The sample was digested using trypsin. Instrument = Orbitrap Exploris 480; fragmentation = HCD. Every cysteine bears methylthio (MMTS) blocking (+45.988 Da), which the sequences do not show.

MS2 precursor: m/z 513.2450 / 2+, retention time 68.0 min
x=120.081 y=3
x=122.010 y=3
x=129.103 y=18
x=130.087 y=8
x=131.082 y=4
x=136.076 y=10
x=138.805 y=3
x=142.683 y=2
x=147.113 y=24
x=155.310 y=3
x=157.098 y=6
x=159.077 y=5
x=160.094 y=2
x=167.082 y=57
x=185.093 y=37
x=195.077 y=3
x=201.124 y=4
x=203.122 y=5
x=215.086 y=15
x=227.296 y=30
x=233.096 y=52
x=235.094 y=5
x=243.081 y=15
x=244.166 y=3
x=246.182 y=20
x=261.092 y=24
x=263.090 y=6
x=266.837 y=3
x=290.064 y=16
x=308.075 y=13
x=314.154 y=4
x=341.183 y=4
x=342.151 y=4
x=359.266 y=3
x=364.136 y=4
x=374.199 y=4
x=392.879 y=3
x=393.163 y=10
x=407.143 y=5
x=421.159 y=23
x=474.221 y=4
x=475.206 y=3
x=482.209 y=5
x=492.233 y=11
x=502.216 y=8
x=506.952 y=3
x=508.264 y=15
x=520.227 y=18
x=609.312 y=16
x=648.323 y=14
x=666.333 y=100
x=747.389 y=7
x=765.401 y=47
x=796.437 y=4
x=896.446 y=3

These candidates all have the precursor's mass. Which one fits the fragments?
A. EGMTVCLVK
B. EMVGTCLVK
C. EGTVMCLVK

Answer: B (EMVGTCLVK). Number of matched b and y ions: 5 for A, 9 for B and 5 for C.

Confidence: 99%
Peak labels:
y1-H2O	129.10
y1-NH3	130.09
internal-GT-CO	131.08
y1	147.11
internal-VG	157.10
internal-GT	159.08
a2	233.10
internal-CL-CO	235.09
b2-H2O	243.08
y2	246.18
b2	261.09
internal-CL	263.09
internal-GTC-H2O	290.06
internal-GTC	308.08
b3-H2O	342.15
y3	359.27
internal-TCL	364.14
y7-H2O²⁺	374.20
internal-VGTC	407.14
internal-GTCL	421.16
y4	508.26
y5	609.31
y6-H2O	648.32
y6	666.33
y7-H2O	747.39
y7	765.40
y8	896.45